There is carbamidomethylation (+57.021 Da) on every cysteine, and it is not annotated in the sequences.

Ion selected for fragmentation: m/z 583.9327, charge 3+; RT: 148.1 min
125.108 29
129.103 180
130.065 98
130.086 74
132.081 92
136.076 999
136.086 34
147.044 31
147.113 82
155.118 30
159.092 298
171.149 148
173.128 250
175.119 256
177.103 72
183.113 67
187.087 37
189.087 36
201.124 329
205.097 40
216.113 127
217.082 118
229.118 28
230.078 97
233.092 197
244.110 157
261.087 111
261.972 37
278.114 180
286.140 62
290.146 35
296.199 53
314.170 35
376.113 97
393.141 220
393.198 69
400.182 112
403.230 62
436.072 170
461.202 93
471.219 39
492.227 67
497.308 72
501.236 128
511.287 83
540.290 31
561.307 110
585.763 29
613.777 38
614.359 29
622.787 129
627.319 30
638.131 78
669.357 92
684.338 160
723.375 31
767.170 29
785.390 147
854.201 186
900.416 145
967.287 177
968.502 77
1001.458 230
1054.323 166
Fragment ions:
| m/z | ion |
|---|---|
| 175.12 | y1 +R |
| 290.15 | y2 +D |
| 403.23 | y3 +L |
| 540.29 | y4 +H |
| 627.32 | y5 +S |
| 684.34 | y6 +G |
| 785.39 | y7 +T |
| 393.20 | y7^2 |
| 900.42 | y8 +D |
| 1001.46 | y9 +T |
| 501.24 | y9^2 |
| 622.79 | y11^2 +GW |
| 278.11 | b2 +YN |
| 393.14 | b3 +D |
| 492.23 | y9-H2O^2 |
| 585.76 | y10-NH3^2 |
| 613.78 | y11-H2O^2 |
| 261.09 | b2-NH3 |
| 376.11 | b3-NH3 |
| 189.09 | int. TD-CO |
| 201.12 | int. DL-CO |
| 216.11 | int. GW-CO |
| 217.08 | int. TD |
| 229.12 | int. DL |
| 230.08 | int. ND |
| 244.11 | int. GW |
| 286.14 | int. DLG |
| 400.18 | int. NDLG |
| 136.08 | immonium Y |
| 159.09 | immonium W |
Proposed sequence: YNDLGWTDTGSHLDR
ID confidence: 0.99
Modifications: none
Chemical formula: C75H108N22O27
Calculated mass: 1748.7754 Da
Precursor mass error: +0.5 ppm
Explained intensity: 60%
Backbone bonds with an ion: 12 of 14
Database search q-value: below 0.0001
From protein: Aminopeptidase (TRIADDRAFT_36517, B3S7T8)
Stretches of unproven order: Y1-N2, G5-W6

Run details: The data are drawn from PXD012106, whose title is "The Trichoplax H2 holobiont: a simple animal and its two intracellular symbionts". The sample derives from Trichoplax sp. H2. Sample details: material: whole animals. Cleaved with trypsin. The peptide ions were fragmented by HCD; the mass spectrometer was Q Exactive.